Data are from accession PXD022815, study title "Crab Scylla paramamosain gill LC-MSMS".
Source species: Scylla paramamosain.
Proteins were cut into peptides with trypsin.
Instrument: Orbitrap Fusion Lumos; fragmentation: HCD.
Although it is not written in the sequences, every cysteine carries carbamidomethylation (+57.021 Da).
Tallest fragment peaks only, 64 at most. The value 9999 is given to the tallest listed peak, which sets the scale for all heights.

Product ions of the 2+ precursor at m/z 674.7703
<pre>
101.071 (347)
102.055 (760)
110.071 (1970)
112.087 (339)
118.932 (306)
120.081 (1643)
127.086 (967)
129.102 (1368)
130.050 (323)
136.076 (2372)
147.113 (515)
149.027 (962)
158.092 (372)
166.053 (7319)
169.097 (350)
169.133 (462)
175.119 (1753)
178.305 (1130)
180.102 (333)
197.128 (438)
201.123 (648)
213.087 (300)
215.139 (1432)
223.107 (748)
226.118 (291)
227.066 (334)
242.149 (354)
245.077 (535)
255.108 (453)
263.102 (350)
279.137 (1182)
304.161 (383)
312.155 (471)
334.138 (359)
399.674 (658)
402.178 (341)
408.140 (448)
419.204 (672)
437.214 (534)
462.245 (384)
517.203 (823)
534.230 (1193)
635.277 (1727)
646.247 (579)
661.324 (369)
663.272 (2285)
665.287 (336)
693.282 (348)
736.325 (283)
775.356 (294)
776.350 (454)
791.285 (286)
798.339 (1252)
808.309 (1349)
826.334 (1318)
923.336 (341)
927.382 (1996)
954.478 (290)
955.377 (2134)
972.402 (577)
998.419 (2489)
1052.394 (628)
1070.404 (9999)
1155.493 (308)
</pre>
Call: FDRDEYEDLM[Oxidation]
Confidence: 99%
Other contenders: nothing close
Mods: oxidation on M10
Chemical formula: C57H81N13O23S
Theoretical neutral mass: 1347.5289 Da
Error: -2.1 ppm
Share of listed intensity explained: 63%
Bonds covered: 8 of 9
Organism: Scylla paramamosain
Precursor neutral mass: 1347.526 Da
Cleavage: one end was not made by the enzyme
Marked peaks:
1070.404,b8
166.053,y1
136.076,imm. Y
663.272,b5
955.377,b7
927.382,a7
635.277,a5
120.081,imm. F
215.139,y2-CH4SO
826.334,b6
798.339,a6
534.230,b4
279.137,y2
517.203,b4-NH3
102.055,imm. E
419.204,b3
1052.394,b8-H2O
646.247,b5-NH3
245.077,int. DE
408.140,int. DEY
263.102,b2
402.178,b3-NH3
112.087,imm. R-NH3
227.066,int. DE-H2O